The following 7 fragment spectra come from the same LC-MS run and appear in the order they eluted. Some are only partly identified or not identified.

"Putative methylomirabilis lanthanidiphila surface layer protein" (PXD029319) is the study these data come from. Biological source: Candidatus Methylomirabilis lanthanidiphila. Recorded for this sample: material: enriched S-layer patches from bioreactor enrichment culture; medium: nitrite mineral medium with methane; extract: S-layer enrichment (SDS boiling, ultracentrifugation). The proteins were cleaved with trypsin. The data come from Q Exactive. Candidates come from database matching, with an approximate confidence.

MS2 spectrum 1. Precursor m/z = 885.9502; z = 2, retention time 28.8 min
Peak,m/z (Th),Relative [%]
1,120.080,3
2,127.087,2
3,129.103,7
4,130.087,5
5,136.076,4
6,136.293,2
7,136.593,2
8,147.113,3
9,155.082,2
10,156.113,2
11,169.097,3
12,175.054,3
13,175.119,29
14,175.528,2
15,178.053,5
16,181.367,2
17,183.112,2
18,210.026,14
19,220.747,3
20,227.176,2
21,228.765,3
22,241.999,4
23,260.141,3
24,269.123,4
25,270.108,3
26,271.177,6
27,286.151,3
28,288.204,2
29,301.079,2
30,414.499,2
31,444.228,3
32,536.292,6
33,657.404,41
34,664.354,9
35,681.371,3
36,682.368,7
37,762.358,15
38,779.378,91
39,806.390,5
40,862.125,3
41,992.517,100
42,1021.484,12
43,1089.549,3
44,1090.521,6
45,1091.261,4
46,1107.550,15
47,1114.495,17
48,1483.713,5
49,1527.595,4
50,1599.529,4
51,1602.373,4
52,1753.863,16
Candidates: {"REIHQN(deam)GYDAAAGVIR": "fairly high"}
PTMs: deamidation on N6
Chemical formula: C75H119N25O25
Matched intensity: 69%
Bonds covered: 7 of 15
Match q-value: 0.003
Organism: Candidatus Methylomirabilis
Order not fixed by the main ion series: R1-E2, I3-H4, G7-D9, A10-V14
Peak annotations: 175.119 [y1], 288.204 [y2], 657.404 [y7], 992.517 [y10], 1107.550 [y11], 286.151 [b2], 536.292 [b4], 664.354 [b5], 779.378 [b6], 1114.495 [b9], 271.177 [y2-NH3], 1090.521 [y11-NH3], 269.123 [b2-NH3], 762.358 [b6-NH3], 136.076 [imm Y]

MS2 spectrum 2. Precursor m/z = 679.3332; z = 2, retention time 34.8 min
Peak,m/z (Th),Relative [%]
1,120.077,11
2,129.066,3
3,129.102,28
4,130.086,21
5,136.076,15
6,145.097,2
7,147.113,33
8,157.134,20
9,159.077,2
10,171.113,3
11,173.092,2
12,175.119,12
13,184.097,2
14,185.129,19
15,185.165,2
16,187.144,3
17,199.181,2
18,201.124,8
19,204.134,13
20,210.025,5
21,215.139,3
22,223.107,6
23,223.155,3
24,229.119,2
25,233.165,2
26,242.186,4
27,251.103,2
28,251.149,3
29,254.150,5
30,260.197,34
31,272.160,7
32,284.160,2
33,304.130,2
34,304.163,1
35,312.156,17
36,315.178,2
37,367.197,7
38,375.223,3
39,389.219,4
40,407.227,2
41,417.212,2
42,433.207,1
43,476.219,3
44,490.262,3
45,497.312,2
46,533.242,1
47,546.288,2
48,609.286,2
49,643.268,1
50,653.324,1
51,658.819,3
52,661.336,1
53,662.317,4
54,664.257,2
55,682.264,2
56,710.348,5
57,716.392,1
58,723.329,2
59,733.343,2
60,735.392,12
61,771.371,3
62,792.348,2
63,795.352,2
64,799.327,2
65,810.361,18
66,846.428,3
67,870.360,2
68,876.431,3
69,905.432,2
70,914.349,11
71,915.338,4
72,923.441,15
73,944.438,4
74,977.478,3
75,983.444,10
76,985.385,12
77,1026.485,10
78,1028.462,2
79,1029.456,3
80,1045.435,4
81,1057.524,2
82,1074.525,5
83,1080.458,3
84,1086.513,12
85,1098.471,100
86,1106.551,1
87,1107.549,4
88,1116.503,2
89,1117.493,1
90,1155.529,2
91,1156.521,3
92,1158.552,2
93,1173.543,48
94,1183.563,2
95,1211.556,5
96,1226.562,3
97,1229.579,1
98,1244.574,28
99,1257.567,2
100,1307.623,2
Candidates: {"IASYISNPDDIK with a sodium ion in place of a proton (+21.982 Da); the site is not settled": "fairly high"}
Organism: Candidatus Methylomirabilis
Peak annotations: 147.113 [y1], 260.197 [y2], 375.223 [y3], 609.286 [y5], 723.329 [y6], 810.361 [y7], 923.441 [y8], 1086.513 [y9], 1173.543 [y10], 1244.574 [y11], 185.129 [b2], 272.160 [b3], 846.428 [b8], 983.444 [b9], 1098.471 [b10], 1211.556 [b11], 129.102 [y1-H2O], 130.086 [y1-NH3], 242.186 [y2-H2O], 792.348 [y7-H2O], 905.432 [y8-H2O], 1155.529 [y10-H2O], 1156.521 [y10-NH3], 1226.562 [y11-H2O], 254.150 [b3-H2O], 417.212 [b4-H2O], 1080.458 [b10-H2O], 157.134 [a2], 1183.563 [a11], 159.077 [internal AS], 201.124 [internal IS], 223.107 [internal SY-CO], 229.119 [internal DI], 251.103 [internal SY], 136.076 [imm Y]

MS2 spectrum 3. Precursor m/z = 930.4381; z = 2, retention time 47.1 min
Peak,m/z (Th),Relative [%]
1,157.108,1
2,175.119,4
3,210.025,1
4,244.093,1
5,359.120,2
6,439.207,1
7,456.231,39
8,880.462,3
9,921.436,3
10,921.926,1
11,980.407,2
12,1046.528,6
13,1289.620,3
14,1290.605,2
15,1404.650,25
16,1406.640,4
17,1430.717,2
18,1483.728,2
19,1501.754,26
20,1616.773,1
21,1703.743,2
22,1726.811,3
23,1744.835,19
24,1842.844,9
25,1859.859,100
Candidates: unassigned

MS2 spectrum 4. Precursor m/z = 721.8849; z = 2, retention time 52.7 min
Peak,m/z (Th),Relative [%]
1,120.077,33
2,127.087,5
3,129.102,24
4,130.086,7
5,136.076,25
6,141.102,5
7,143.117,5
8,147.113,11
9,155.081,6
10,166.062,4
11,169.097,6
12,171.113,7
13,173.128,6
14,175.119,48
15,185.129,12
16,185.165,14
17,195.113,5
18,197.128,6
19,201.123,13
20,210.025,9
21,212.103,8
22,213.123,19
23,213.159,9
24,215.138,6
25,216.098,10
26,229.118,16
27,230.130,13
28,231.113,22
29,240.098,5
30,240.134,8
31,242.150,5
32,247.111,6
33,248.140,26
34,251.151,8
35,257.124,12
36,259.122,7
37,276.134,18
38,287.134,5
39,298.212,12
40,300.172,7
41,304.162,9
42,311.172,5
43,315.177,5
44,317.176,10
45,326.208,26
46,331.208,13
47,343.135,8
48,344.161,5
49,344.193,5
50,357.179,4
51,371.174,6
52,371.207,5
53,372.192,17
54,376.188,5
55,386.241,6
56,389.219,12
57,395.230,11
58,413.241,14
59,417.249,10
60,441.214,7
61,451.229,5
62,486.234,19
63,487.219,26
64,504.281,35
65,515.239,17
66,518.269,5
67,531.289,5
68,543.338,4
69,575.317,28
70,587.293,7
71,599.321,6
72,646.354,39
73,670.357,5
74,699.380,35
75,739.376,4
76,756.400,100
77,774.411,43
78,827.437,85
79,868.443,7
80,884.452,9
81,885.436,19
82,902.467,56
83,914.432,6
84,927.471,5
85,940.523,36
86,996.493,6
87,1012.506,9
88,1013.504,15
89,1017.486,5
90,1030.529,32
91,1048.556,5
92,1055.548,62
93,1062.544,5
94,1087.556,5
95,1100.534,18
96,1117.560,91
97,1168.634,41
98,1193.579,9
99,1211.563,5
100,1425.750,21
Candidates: {"(fo)-ALLSQQQAASLER": "fairly high"}
PTMs: formylation on the N-terminus
Chemical formula: C60H103N19O22
Matched intensity: 44%
Bonds covered: 11 of 12
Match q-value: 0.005
Organism: Candidatus Methylomirabilis
Order not fixed by the main ion series: A1-L2
Peak annotations: 175.119 [y1], 304.162 [y2], 417.249 [y3], 504.281 [y4], 575.317 [y5], 646.354 [y6], 774.411 [y7], 902.467 [y8], 1030.529 [y9], 1117.560 [y10], 213.123 [b2], 326.208 [b3], 413.241 [b4], 868.443 [b8], 287.134 [y2-NH3], 756.400 [y7-H2O], 884.452 [y8-H2O], 885.436 [y8-NH3], 1013.504 [y9-NH3], 1100.534 [y10-NH3], 195.113 [b2-H2O], 395.230 [b4-H2O], 185.129 [a2], 298.212 [a3], 173.128 [internal LS-CO], 201.123 [internal LS], 216.098 [internal SQ], 257.124 [internal QQ]

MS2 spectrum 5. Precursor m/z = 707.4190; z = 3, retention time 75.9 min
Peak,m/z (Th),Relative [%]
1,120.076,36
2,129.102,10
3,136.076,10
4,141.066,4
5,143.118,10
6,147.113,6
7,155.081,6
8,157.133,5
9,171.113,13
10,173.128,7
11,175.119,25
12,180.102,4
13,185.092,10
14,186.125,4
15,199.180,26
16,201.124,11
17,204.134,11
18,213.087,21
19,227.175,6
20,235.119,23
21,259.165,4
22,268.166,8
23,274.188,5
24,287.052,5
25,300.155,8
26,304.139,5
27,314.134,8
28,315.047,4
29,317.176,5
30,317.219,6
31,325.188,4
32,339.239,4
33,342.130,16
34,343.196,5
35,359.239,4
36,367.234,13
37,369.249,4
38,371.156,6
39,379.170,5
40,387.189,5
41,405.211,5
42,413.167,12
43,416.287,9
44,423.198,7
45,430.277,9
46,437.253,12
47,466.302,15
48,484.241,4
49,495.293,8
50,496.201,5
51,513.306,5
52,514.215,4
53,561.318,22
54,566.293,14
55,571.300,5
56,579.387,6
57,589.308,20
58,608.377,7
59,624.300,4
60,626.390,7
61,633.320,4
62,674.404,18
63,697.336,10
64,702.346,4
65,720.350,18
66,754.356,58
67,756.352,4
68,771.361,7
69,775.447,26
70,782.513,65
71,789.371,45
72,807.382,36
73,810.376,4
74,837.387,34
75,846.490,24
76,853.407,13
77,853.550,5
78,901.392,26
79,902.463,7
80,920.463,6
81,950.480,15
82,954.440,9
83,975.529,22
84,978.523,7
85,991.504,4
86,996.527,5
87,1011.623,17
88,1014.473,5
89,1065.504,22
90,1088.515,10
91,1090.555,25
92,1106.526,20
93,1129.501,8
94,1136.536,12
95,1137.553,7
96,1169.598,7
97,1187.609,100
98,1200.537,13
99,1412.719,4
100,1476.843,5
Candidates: {"VALGTALPTDGIGTAPGLVVIGK": "fairly high"}
PTMs: none
Chemical formula: C96H166N24O29
Matched intensity: 15%
Bonds covered: 11 of 22
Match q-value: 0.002
Organism: Candidatus Methylomirabilis
Order not fixed by the main ion series: V1-A2, L3-A6, P8-G11, G13-T14, P16-V19
Peak annotations: 147.113 [y1], 204.134 [y2], 317.219 [y3], 416.287 [y4], 782.513 [y8], 853.550 [y9], 1011.623 [y11], 171.113 [b2], 513.306 [b6], 626.390 [b7], 996.527 [b11], 129.102 [y1-H2O], 186.125 [y2-H2O], 1476.843 [y16-H2O], 495.293 [b6-H2O], 608.377 [b7-H2O], 978.523 [b11-H2O], 143.118 [a2]

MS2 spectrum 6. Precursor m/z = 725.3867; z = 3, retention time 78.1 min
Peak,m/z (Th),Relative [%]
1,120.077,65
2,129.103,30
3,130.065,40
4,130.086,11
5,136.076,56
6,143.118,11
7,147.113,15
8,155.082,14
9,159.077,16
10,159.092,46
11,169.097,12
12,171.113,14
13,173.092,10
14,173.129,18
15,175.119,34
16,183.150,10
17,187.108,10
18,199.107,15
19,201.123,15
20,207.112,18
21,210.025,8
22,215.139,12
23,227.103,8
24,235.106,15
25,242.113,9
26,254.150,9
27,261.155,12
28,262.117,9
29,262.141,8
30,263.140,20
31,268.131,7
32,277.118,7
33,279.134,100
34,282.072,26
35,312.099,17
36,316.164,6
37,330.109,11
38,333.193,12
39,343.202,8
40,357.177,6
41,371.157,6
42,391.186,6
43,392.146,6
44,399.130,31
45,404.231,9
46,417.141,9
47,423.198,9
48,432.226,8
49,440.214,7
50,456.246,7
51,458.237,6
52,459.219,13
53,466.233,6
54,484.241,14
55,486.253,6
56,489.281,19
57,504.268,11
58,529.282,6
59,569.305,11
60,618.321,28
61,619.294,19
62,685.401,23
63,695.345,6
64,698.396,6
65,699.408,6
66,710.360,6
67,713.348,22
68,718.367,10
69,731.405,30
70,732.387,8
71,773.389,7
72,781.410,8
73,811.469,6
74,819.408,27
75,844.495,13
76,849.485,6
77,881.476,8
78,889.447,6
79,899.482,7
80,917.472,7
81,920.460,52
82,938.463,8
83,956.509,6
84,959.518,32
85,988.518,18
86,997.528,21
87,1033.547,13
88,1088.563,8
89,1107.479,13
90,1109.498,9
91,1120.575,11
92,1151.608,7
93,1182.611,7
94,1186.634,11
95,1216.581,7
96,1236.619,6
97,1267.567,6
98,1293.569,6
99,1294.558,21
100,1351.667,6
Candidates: {"FGGVAPTTSVALGTALPTDGIGTA": "low"}
Peak annotations: 1186.634 [y13], 262.117 [b3], 432.226 [b5], 529.282 [b6], 917.472 [b10], 988.518 [b11], 173.092 [y2-H2O], 343.202 [y4-H2O], 713.348 [b8-H2O], 404.231 [a5]

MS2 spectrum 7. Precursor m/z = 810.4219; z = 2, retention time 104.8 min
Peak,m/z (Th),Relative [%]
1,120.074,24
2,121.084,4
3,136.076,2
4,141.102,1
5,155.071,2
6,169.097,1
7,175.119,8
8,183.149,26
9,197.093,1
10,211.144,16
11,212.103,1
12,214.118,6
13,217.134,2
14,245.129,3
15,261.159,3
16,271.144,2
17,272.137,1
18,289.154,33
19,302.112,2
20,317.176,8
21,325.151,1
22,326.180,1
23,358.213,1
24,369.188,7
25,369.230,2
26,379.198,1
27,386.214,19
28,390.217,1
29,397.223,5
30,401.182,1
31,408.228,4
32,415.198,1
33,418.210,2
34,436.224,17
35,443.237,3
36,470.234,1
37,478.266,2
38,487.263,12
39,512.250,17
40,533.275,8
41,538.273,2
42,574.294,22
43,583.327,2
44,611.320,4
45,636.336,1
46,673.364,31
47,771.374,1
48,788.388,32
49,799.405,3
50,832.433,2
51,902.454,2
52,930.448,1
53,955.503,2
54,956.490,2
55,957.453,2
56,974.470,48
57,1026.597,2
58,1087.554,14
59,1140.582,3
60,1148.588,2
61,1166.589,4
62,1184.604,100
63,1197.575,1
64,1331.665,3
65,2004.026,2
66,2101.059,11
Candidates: {"(fo)-LFFPLWDVSTPNR": "fairly high"}
PTMs: formylation on the N-terminus
Chemical formula: C78H110N18O20
Matched intensity: 82%
Bonds covered: 11 of 12
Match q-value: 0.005
Organism: Candidatus Methylomirabilis
Order not fixed by the main ion series: L1-F2
Peak annotations: 175.119 [y1], 386.214 [y3], 487.263 [y4], 574.294 [y5], 673.364 [y6], 788.388 [y7], 974.470 [y8], 1087.554 [y9], 1184.604 [y10], 289.154 [b2], 436.224 [b3], 533.275 [b4], 832.433 [b6], 1331.665 [b11], 272.137 [y2-NH3], 369.188 [y3-NH3], 470.234 [y4-NH3], 1166.589 [y10-H2O], 271.144 [b2-H2O], 418.210 [b3-H2O], 261.159 [a2], 408.228 [a3], 183.149 [internal PL-CO], 211.144 [internal PL], 212.103 [internal PN], 217.134 [internal FP-CO], 245.129 [internal FP], 302.112 [internal WD], 358.213 [internal FPL], 397.223 [internal PLW], 401.182 [internal WDV], 415.198 [internal LWD], 512.250 [internal PLWD], 611.320 [internal PLWDV]